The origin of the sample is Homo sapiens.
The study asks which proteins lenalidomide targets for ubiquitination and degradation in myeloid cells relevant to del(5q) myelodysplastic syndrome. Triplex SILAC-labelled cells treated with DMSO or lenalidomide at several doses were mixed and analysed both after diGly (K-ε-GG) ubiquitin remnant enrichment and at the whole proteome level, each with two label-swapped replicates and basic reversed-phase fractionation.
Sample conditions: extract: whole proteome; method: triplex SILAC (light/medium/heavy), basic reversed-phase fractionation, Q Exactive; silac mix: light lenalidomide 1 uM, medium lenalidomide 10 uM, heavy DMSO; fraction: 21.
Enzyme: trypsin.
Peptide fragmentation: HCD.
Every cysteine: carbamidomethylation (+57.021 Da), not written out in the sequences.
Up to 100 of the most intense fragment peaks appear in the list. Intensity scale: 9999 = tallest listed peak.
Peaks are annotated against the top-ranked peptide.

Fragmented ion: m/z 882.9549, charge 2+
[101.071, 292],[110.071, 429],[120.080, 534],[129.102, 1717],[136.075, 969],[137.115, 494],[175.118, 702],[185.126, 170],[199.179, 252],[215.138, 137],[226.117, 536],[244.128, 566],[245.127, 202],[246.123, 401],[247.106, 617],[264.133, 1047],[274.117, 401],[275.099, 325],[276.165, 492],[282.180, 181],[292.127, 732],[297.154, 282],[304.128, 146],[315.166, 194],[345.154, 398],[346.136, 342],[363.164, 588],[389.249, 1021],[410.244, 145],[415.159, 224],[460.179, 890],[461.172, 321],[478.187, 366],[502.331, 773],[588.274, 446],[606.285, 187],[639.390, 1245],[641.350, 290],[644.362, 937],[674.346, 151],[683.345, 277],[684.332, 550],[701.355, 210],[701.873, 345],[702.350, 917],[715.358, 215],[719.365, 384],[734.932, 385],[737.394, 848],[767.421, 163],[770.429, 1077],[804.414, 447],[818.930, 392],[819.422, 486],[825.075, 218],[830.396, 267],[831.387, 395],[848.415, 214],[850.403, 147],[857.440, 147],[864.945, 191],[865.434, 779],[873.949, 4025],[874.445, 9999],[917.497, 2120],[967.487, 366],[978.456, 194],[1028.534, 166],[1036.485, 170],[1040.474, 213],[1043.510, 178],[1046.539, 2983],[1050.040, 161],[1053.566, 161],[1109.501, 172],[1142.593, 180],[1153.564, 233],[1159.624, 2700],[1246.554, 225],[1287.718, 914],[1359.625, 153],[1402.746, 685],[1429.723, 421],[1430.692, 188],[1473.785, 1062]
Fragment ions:
101.07: a1
110.07: immonium H
120.08: immonium F
136.08: immonium Y
175.12: y1
215.14: int(LT)
244.13: int(DK)
264.13: a2
274.12: b2-H2O
275.10: b2-NH3
276.17: y2
292.13: b2
315.17: int(ADK)
345.15: b3-H2O
346.14: b3-NH3
363.16: b3
389.25: y3
460.18: b4-H2O
478.19: b4
502.33: y4
588.27: b5-H2O
606.29: b5
639.39: y5
644.36: y10^2
701.36: b6-H2O
701.87: y11^2
719.37: b6
737.39: y12^2
770.43: y6
818.93: y13^2
830.40: b7-H2O
831.39: b7-NH3
848.42: b7
873.95: parent-H2O^2
874.45: parent-NH3^2
917.50: y7
978.46: b8-NH3
1028.53: y8-H2O
1046.54: y8
1109.50: b9-NH3
1142.59: y9-NH3
1159.62: y9
1246.55: b10-NH3
1287.72: y10
1359.63: b11-NH3
1402.75: y11
1473.79: y12
Assignment: QYADKLEFMHILTR (99%)
PTMs: none; Molecular formula: C80H125N21O22S; Error: -4.3 ppm; Bond coverage: 13 of 13; Species: Homo sapiens; Neutral mass: 1763.895 Da; Residues the ladder does not order: none